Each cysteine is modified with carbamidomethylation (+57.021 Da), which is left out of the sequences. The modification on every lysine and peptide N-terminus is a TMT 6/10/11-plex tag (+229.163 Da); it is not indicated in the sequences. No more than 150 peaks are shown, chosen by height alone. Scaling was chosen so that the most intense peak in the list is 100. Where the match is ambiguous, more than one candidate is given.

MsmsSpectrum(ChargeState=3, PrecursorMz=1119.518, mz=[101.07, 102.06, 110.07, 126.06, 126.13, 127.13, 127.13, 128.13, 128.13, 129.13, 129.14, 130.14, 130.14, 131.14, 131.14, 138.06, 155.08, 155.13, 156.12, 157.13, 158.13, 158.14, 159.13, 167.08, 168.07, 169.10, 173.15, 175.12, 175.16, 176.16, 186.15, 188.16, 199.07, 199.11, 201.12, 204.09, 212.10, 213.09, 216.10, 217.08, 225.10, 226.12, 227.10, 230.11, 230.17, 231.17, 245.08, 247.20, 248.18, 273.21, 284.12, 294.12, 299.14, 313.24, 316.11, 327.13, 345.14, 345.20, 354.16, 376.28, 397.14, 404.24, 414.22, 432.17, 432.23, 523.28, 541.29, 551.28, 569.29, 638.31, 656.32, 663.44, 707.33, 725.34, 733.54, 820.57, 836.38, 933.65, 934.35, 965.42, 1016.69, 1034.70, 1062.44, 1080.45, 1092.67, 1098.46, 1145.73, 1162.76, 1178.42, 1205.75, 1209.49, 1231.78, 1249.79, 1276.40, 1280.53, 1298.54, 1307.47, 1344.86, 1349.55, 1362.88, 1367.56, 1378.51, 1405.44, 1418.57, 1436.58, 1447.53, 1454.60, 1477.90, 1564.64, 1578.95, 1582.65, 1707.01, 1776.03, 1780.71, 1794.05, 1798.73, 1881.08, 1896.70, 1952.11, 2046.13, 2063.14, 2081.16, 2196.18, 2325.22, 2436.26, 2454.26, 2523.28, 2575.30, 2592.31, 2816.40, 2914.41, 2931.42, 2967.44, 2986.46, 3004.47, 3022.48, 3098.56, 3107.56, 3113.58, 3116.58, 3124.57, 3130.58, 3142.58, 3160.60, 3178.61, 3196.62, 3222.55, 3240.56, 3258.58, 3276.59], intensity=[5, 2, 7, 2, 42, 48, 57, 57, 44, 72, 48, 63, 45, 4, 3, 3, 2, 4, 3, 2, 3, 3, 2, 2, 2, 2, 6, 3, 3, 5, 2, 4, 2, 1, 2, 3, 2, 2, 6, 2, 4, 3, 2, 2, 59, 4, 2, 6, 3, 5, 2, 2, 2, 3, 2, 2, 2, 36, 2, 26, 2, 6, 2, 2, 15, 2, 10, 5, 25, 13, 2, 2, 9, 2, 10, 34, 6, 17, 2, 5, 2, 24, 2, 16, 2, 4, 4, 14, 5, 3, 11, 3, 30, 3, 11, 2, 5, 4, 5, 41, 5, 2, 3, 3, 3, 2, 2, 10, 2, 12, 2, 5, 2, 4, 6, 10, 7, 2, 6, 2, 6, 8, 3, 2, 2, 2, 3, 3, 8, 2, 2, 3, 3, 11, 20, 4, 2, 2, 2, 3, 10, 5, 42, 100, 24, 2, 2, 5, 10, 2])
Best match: DSHS(ph)S(ph)EEDEASSQTDLSQTISKK
Confidence: 99%
Elemental formula: C123[13C]12H223N32[15N]3O59P2
Bond coverage: 21 of 22
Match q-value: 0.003
Protein: Torsin-1A-interacting protein 1 (TOR1AIP1, Q5JTV8)
Species: Homo sapiens
Observed mass: 3355.532 Da
Order not fixed by the main ion series: none
Labelled peaks: 101.07 = imm(Q) | 102.06 = imm(E) | 110.07 = imm(H) | 126.13 = reporter | 127.13 = reporter | 127.13 = reporter | 128.13 = reporter | 128.13 = reporter | 129.13 = reporter | 129.14 = reporter | 130.14 = reporter | 130.14 = reporter | 131.14 = reporter | 131.14 = reporter | 199.07 = TD-H2O internal | 201.12 = LS internal | 212.10 = QT-H2O internal | 216.10 = SQ internal | 217.08 = TD internal | 225.10 = SH internal | 230.11 = QT internal | 230.17 = cleaved tag | 231.17 = cleaved tag M+1 | 245.08 = ED internal | 316.11 = DEA internal | 327.13 = QTD-H2O internal | 345.14 = QTD internal | 345.20 = b_1 | 376.28 = y_1 | 404.24 = a_2 | 414.22 = b_2-H2O | 432.17 = SQTD internal | 432.23 = b_2 | 541.29 = a_3 | 551.28 = b_3-H2O | 569.29 = b_3 | 638.31 = b_4-H3PO4 | 733.54 = y_2 | 820.57 = y_3 | 933.65 = y_4 | 934.35 = b_6-H3PO4 | 1016.69 = y_5-H2O | 1034.70 = y_5 | 1145.73 = y_6-NH3 | 1162.76 = y_6 | 1178.42 = b_8-H3PO4 | 1231.78 = y_7-H2O | 1249.79 = y_7 | 1276.40 = b_8 | 1307.47 = b_9-H3PO4 | 1344.86 = y_8-H2O | 1362.88 = y_8 | 1378.51 = b_10-H3PO4 | 1405.44 = b_9 | 1477.90 = y_9 | 1578.95 = y_10 | 1707.01 = y_11 | 1776.03 = y_12-H2O | 1794.05 = y_12 | 1881.08 = y_13 | 1896.70 = b_15-H3PO4 | 1952.11 = y_14 | 2063.14 = y_15-H2O | 2081.16 = y_15 | 2196.18 = y_16 | 2325.22 = y_17 | 2436.26 = y_18-H2O | 2454.26 = y_18 | 2523.28 = y_19-H3PO4

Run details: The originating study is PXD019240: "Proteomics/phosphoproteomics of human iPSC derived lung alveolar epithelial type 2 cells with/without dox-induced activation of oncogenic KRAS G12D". The sample analysed here came from Homo sapiens. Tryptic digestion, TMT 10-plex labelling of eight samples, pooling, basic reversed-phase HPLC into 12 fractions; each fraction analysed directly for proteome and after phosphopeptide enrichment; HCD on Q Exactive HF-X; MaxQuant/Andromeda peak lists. Recorded for this sample: strain: iPSC line with NKX2-1 GFP and SFTPC tdTomato reporters; material: iPSC-derived alveolar epithelial type 2 cells; genotype: doxycycline-inducible KRAS G12D in AAVS1; extract: phosphopeptide enrichment; tmt mix: doxycycline vs vehicle. Digestion was done with trypsin. Mass spectrometer: Q Exactive HF-X. Note that fragments of known charge are reported as if singly charged.